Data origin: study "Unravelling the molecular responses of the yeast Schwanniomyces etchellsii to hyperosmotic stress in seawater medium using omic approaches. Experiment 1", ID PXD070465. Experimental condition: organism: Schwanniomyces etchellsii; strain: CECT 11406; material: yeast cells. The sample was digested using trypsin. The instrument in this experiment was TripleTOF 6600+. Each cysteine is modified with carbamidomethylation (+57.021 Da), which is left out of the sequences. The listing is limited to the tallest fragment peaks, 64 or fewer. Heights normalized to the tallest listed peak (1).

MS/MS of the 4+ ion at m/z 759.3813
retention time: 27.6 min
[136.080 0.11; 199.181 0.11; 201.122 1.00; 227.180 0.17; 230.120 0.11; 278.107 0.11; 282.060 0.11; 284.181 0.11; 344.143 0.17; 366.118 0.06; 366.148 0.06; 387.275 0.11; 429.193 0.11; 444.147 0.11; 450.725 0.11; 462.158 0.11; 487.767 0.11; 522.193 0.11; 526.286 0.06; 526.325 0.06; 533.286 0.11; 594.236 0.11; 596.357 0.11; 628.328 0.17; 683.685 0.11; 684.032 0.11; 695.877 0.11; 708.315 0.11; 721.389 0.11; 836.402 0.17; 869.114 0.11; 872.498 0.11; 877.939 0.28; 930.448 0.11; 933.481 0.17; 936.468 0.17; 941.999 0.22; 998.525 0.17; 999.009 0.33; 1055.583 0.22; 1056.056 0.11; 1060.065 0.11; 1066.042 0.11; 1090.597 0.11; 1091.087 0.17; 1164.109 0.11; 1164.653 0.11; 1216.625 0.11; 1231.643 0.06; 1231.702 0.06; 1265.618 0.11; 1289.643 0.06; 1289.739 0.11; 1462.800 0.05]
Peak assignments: 533.286: y5 | 487.767: y9(2+) | 1289.643: y12 | 877.939: y17(2+) | 628.328: y18(3+) | 998.525: y19(2+) | 1090.597: y21(2+) | 1164.109: y22(2+) | 344.143: b3 | 594.236: b5 | 1055.583: y10-H2O | 721.389: y14-H2O(2+) | 933.481: y18-NH3(2+) | 201.122: a2
Possible identities:
#1 DLDSYNFALLQGTHAVESVKDTPPSTTK | fairly high, 90%
Modifications: none | Share of listed intensity explained: 39% | Bond coverage: 10 of 27